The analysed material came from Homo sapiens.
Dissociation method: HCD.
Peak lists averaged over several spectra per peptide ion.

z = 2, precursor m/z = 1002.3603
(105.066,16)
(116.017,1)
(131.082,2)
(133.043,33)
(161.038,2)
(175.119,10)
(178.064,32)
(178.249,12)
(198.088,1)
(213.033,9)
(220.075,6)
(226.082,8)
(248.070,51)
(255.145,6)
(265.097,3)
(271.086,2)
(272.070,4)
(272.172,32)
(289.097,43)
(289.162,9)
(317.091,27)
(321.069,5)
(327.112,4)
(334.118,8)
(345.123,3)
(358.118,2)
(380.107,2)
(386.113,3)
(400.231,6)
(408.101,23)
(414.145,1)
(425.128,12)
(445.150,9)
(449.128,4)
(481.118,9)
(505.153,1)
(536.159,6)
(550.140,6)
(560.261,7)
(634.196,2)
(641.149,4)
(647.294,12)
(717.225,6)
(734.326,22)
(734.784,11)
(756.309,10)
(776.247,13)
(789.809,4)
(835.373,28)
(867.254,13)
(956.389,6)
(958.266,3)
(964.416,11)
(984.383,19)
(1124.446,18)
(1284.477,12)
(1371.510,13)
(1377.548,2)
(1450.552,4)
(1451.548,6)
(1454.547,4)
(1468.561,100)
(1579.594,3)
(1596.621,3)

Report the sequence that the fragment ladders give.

For precursor m/z 1002.3603 and charge 2+: neutral mass 2002.706 Da.

Start at 19.018 (water plus a proton) and follow the y series from the C-terminus:
y1 175.119: +156.101 = R
y2 272.172: +97.053 = P
y3 400.231: +128.059 = Q
y ion 560.261: +160.030 = maybe C + G; order not shown
y ion 647.294: +87.033 = S
y ion 734.326: +87.032 = S
y ion 835.373: +101.047 = T
y ion 964.416: +129.043 = E
y ion 1124.446: +160.030 = maybe C + G; order not shown
y ion 1284.477: +160.031 = maybe C + G; order not shown
y ion 1371.510: +87.033 = S
y ion 1468.561: +97.051 = P
y ion 1596.621: +128.060 = Q
Subtracting the last y ion from MH+: 407.09 = a gap of unknown composition

b series from the N-terminal end, starting value H+ (1.007):
b ion 248.070: +247.063 = a gap of unknown composition
b ion 408.101: +160.031 = maybe C + G; order not shown
b ion 536.159: +128.058 = Q

That gives [247.063][160.031]QPS[160.031][160.030]ETSS[160.030]QPR; these steps do not settle the rest.

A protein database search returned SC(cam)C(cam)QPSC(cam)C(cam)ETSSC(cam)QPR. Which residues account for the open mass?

247.063 Da is SC(cam), whose residues add up to 247.063.
160.031 Da is C(cam), whose residues add up to 160.031.
160.031 Da is C(cam), whose residues add up to 160.031.
160.030 Da is C(cam), whose residues add up to 160.031.
160.030 Da is C(cam), whose residues add up to 160.031.
Total: 2002.706 Da calculated, 2002.706 Da from the precursor.

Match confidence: 99%
Peak annotations:
- 133.043: immonium C(cam)
- 175.119: y1
- 220.075: a2
- 248.070: b2
- 255.145: y2-NH3
- 272.172: y2
- 289.097: internal-C(cam)Q
- 321.069: internal-C(cam)C(cam)
- 327.112: internal-PSC(cam)-H2O
- 345.123: internal-PSC(cam)
- 380.107: a3
- 400.231: y3
- 408.101: b3
- 449.128: internal-C(cam)C(cam)Q
- 505.153: internal-PSC(cam)C(cam)
- 536.159: b4
- 560.261: y4
- 634.196: internal-PSC(cam)C(cam)E
- 647.294: y5
- 734.326: y6
- 734.784: y12^2
- 789.809: y13-H2O^2
- 835.373: y7
- 964.416: y8
- 1124.446: y9
- 1284.477: y10
- 1371.510: y11
- 1450.552: y12-H2O
- 1451.548: y12-NH3
- 1468.561: y12
- 1579.594: y13-NH3
- 1596.621: y13